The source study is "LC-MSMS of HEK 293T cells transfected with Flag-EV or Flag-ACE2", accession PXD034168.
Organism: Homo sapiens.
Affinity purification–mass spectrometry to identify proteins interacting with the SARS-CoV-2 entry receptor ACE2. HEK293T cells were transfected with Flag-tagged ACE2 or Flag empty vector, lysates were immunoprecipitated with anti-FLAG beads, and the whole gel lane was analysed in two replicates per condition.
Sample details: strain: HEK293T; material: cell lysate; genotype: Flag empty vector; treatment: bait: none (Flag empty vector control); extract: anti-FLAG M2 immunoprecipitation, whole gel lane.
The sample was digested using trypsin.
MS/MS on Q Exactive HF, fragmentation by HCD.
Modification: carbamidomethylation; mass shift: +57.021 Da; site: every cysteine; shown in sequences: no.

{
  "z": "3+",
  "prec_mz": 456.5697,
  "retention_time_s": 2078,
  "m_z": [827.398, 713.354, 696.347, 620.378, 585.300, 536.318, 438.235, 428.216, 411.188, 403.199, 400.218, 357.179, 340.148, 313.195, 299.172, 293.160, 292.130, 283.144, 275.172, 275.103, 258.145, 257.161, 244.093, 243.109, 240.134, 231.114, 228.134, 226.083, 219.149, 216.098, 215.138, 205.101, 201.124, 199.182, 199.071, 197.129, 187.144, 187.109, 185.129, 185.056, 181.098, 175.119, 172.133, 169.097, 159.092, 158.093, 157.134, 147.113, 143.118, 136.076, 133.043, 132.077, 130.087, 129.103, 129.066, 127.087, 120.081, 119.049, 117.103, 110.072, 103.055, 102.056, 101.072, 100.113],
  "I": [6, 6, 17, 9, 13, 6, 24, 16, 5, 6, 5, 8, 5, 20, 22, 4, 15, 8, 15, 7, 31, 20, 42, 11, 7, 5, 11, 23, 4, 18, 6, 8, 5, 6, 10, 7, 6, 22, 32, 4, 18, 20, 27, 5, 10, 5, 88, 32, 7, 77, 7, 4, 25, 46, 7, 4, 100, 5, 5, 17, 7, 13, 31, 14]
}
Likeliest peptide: ALNEINQFYQK
Confidence: secure, 99%
Molecular formula: C62H94N16O19 | Error: -0.6 ppm | Share of listed intensity explained: 69% | Backbone bonds with an ion: 9 of 10 | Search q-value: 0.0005 | Neutral mass: 1366.687 Da | Order taken from the database: A1-L2
Peak annotations: 101.072 imm Q, 102.056 imm E, 120.081 imm F, 129.103 y1-18, 130.087 y1-17, 136.076 imm Y, 147.113 y1, 157.134 a2, 185.129 b2, 216.098 int NE-28, 226.083 int NE-18, 228.134 int LN, 243.109 int NQ, 244.093 int NE, 257.161 y2-18, 258.145 y2-17, 275.172 y2, 292.130 int YQ, 299.172 b3, 357.179 int LNE, 400.218 a4, 411.188 b4-17, 428.216 b4, 438.235 y3, 585.300 y4, 713.354 y5, 827.398 y6